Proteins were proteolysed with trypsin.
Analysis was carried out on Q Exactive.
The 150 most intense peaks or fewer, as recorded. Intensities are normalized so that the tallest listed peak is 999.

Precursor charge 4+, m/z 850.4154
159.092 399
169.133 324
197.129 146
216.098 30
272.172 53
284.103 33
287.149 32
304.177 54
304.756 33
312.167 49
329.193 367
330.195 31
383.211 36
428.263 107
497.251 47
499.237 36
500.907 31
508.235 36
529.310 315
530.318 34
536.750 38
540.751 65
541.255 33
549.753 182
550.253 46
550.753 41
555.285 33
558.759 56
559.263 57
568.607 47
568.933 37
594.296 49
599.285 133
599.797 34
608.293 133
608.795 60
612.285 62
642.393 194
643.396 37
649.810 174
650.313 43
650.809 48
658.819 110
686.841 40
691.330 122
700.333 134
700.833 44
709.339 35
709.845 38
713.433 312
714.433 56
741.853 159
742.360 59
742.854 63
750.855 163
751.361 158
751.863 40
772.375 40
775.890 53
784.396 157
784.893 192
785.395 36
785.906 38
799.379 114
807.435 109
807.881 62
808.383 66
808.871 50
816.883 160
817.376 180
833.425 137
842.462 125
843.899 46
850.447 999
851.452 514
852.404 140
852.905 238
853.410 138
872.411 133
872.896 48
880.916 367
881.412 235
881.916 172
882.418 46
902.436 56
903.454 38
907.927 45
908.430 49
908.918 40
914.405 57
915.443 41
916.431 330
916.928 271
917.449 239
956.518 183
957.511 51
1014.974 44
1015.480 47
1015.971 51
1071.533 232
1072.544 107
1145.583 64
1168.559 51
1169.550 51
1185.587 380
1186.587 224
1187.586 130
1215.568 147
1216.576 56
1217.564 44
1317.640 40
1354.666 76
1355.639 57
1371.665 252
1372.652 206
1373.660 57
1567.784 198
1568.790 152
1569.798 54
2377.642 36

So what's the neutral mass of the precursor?
3397.632 Da, found by subtracting 1.00728 from the m/z and multiplying the difference by 4.

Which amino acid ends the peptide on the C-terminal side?
R, arginine.

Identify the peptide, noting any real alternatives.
{"FRPSSSHDTTVTTTNAGAPVWNDNEALTVGPR": "99%"}

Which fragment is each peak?
Imm-W 159.092; int(PV-CO) 169.133; int(PV) 197.129; int(TN) 216.098; y_2 272.172; b_2-NH3 287.149; b_2 304.177; y_3-NH3 312.167; y_3 329.193; y_3 M+1 330.195; y_4 428.263; int(PVWN) 497.251; b_9++ 508.235; y_5 529.310; y_5 M+1 530.318; b_10-H2O++ 549.753; b_10-H2O++ M+1 550.253; b_10-H2O++ M+2 550.753; b_10++ 558.759; b_10++ M+1 559.263; b_16+++ 568.607; b_11-H2O++ 599.285; b_11++ 608.293; b_11++ M+1 608.795; y_6 642.393; y_6 M+1 643.396; b_12-H2O++ 649.810; b_12-H2O++ M+1 650.313; b_12-H2O++ M+2 650.809; b_12++ 658.819; b_13-H2O++ 700.333; b_13-H2O++ M+1 700.833; b_13++ 709.339; b_13++ M+1 709.845; y_7 713.433; y_7 M+1 714.433; b_14-H2O++ 750.855; b_14-H2O++ M+1 751.361; b_14-H2O++ M+2 751.863; y_14-NH3++ 775.890; y_14++ 784.396; y_14++ M+1 784.893; y_14++ M+2 785.395; b_7 799.379; b_15-H2O++ 807.881; b_15-H2O++ M+1 808.383; b_15++ 816.883; y_8 842.462; b_16-NH3++ 843.899; b_16++ 852.404; b_16++ M+1 852.905; b_16++ M+2 853.410; b_17-NH3++ 872.411; b_17++ 880.916; b_17++ M+1 881.412; b_17++ M+2 881.916; b_17++ M+3 882.418; b_18-NH3++ 907.927; b_18-NH3++ M+1 908.430; b_8 914.405; b_18++ 916.431; b_18++ M+1 916.928; y_9 956.518; y_10 1071.533; y_10 M+1 1072.544; y_11-NH3 1168.559; y_11 1185.587; y_11 M+1 1186.587; a_11 1187.586; b_11 1215.568; b_11 M+1 1216.576; y_12 1371.665; y_14 1567.784; y_14 M+1 1568.790; y_14 M+2 1569.798

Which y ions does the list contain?
y2, y3, y4, y5, y6, y7, y8, y9, y10, y11, y12 and y14.

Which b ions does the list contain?
b2, b7, b8, b9, b10, b11, b12, b13, b15, b16, b17 and b18.

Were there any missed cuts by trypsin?
None were missed.

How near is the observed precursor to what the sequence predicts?
m/z (calc) = 850.4145; error = +1.1 ppm.